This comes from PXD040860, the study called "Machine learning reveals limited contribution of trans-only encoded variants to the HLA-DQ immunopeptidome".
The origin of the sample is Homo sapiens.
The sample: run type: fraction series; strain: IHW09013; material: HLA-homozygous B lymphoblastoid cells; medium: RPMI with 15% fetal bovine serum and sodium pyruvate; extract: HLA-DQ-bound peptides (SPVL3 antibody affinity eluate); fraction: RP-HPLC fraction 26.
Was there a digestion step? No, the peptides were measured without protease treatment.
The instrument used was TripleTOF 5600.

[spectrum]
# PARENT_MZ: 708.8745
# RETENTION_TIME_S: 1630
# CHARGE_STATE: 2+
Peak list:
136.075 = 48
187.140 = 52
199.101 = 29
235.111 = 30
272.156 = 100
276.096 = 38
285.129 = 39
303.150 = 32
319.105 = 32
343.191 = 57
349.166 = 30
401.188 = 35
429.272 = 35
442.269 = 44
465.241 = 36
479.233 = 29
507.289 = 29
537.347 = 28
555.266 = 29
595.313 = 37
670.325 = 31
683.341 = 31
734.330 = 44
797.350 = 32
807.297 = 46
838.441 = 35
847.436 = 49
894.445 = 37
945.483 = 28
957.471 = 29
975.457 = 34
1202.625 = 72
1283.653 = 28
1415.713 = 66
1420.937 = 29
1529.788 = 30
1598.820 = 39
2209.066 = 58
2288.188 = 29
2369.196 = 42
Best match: TLGAVQIM[+15.9949]NGLFH
Confidence: 99%
PTMs: oxidation on M8
Chemical formula: C63H101N17O18S
Precursor mass error: +8.0 ppm
Bonds covered: 7 of 12
From protein: B-lymphocyte antigen CD20 (MS4A1, P11836)
Protein positions: 51-63
Observed mass: 1415.734 Da
Order not shown by the fragments: T1-L2, M8-L11, F12-H13
Peak annotations: b3 (272.156), y11 (1202.625), b4 (343.191), a2 (187.140), y7 (847.436), b5 (442.269), y6 (734.330), y8 (975.457), y2 (303.150), internal-M[+15.9949]NG (319.105), y6-CH4SO (670.325)